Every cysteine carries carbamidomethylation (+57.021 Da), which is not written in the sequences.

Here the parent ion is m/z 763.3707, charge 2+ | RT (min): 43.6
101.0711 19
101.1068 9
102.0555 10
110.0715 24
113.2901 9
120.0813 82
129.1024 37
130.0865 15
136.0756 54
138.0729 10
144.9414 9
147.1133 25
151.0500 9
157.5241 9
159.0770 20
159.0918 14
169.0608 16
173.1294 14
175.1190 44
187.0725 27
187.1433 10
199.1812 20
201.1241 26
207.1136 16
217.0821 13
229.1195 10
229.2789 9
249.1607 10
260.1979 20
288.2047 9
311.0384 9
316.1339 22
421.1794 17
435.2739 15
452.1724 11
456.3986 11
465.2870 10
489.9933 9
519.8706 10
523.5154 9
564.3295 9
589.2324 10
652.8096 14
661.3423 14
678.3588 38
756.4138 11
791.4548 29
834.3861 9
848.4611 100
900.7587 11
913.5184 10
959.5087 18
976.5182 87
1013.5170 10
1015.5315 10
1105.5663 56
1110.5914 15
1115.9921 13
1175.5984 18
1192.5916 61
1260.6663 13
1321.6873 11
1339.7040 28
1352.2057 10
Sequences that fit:
#1 (ac)-GSFSEQGINEFLR (prob. 99%)
Error: +3.9 ppm; Intensity explained: 53%; Source protein: Protein disulfide-isomerase A6 (PDIA6, Q15084); Location: 374-386; Order not fixed by the main ion series: G1-S2, N9-E10
Fragment assignments: 101.0711 (imm. Q) | 102.0555 (imm. E) | 120.0813 (imm. F) | 159.0770 (a2) | 169.0608 (b2-H2O) | 175.1190 (y1) | 187.0725 (b2) | 217.0821 (internal SE) | 288.2047 (y2) | 316.1339 (b3-H2O) | 421.1794 (b4) | 435.2739 (y3) | 661.3423 (y5-NH3) | 678.3588 (y5) | 791.4548 (y6) | 848.4611 (y7) | 959.5087 (y8-NH3) | 976.5182 (y8) | 1105.5663 (y9) | 1192.5916 (y10)

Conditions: Organism of origin: Homo sapiens. Digestion was done with trypsin. How were the ions fragmented? By HCD.